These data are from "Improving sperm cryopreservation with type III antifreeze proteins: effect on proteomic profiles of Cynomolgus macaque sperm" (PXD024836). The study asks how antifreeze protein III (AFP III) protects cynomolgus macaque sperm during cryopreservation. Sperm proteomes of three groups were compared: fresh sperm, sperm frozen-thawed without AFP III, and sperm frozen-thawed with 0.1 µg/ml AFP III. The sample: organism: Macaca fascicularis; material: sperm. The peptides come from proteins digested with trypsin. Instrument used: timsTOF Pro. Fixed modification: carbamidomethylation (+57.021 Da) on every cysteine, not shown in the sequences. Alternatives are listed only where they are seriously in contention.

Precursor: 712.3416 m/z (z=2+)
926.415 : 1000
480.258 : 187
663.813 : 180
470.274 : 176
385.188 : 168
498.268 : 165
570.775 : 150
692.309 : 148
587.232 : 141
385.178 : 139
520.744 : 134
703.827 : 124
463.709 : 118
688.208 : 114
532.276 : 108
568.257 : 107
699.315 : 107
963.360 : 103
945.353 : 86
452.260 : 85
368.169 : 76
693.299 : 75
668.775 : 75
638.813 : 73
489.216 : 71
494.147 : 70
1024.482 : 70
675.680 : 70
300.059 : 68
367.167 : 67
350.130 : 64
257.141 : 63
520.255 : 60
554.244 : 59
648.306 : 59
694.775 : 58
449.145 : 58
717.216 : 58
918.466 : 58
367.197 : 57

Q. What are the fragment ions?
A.
367.167 b3-H2O
385.188 b3
463.709 y7²⁺
470.274 a4
480.258 b4-H2O
498.268 b4
520.255 y8²⁺
532.276 y4
570.775 y9²⁺
663.813 y10²⁺
692.309 y5
703.827 precursor-NH3²⁺
926.415 y7

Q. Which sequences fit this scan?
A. PWTLPHCQQTR
Certainty: 0.99

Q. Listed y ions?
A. y4, y5, y7, y8, y9 and y10.

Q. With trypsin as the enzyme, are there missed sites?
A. None were missed.

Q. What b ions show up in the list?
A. b3 and b4.

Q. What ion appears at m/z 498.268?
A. m/z 498.268 is assigned as b4, that is, the first 4 residues (PWTL), charge 1+.